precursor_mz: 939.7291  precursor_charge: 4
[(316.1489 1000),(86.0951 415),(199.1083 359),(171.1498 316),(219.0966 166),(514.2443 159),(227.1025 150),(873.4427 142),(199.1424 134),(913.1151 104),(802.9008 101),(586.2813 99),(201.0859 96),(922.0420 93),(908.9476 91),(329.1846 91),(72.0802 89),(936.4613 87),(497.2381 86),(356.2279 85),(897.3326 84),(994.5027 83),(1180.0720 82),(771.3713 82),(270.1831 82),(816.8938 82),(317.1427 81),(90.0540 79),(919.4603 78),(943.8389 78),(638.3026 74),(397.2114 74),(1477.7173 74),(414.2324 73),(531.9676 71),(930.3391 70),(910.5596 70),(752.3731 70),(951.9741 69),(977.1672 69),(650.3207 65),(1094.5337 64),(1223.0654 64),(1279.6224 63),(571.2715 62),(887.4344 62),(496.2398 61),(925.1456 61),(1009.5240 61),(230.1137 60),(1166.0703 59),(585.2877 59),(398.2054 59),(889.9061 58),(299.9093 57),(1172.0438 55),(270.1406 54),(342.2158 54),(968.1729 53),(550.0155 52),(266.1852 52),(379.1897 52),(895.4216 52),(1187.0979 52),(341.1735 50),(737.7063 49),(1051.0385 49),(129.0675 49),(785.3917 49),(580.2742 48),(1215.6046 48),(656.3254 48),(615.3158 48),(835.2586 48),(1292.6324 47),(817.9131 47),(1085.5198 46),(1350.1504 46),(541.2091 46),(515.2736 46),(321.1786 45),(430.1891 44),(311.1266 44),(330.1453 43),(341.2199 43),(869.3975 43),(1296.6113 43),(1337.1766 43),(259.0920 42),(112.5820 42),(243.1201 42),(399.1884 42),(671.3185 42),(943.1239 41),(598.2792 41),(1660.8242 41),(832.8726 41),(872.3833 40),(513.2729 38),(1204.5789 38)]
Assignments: 90.05 y1+ +A; 219.10 y2+ +E; 316.15 y3+ +P; 514.24 y5+ +PT; 585.29 y6+ +A; 656.33 y7+ +A; 1085.52 y12+; 199.14 b2+ +VV; 270.18 b3+ +A; 341.22 b4+ +A; 752.37 b14++; 816.89 b15++ +E; 873.44 b16++ +I; 908.95 b17++ +A; 994.50 b18++ +K[Carbamyl]; 1051.04 b19++ +I; 1279.62 b23++; 201.09 y2-H2O+; 399.19 y4-H2O+; 496.24 y5-H2O+; 638.30 y7-H2O+; 895.42 y10-H2O+; 1477.72 b28-NH3++; 171.15 a2+; 199.11 internal-PT; 227.10 internal-PE; 230.11 internal-AAS; 259.09 internal-EE; 356.23 internal-IAK[Carbamyl]; 414.23 internal-K[Carbamyl]IE; 72.08 imm V; 86.10 imm L/I
Proposed peptide: VVAASVDTFLHYAEEIAK[Carbamyl]IEQAELTAGAEAAPTPEA [0.40]

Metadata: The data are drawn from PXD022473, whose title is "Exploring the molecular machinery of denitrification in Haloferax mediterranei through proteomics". The material is from Haloferax mediterranei ATCC 33500. Conditions of this sample: strain: R-4 (ATCC 33500); material: membrane fraction (detergent micelles); genotype: wild type; treatment: anaerobic with 50 mM nitrate (denitrifying); time: 6 days anaerobic incubation; medium: 20% salt water with 0.5% yeast extract; extract: Triton X-100 solubilised membrane proteins; method: reversed-phase peptide LC, positive ESI QTOF, Auto MS/MS. Protease used: trypsin. Frag. method: CID.